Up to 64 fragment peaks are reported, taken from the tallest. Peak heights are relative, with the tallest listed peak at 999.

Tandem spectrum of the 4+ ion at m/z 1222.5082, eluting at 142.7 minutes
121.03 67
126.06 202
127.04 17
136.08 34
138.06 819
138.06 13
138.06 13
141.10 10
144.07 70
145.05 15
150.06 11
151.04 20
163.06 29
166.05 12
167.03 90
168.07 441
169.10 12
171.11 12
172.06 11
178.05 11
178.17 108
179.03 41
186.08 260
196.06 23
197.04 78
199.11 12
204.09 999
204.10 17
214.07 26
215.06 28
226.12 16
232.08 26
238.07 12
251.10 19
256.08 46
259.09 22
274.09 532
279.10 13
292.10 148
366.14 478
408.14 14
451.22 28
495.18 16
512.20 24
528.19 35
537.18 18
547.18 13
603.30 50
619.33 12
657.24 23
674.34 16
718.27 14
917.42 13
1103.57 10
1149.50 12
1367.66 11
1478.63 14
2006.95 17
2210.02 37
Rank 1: AVISMLNETMNEAPEETK with an N-glycan of about 2880 Da, composition not settled
Est. probability: 0.90
Observed mass: 4886.004 Da
Labelled peaks: y5 at 603.30 | y6 at 674.34 | y8 at 917.42 | y10 at 1149.50 | b2 at 171.11 | HexNAc fragment at 138.06 | HexNAc fragment at 144.07 | HexNAc-2H2O at 168.07 | HexNAc-H2O at 186.08 | HexNAc at 204.09 | HexHexNAc at 366.14 | Hex2HexNAc at 528.19 | Y0 at 2006.95 | Y1 at 2210.02 | internal-AP-CO at 141.10 | internal-AP at 169.10 | internal-EE at 259.09

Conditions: The sample: organism: Mus musculus; material: brain; treatment: untreated; extract: C18 desalting, MAX then HILIC glycopeptide enrichment. The proteins underwent trypsin digestion. Mass spectrometer Orbitrap Fusion Lumos, fragmentation HCD.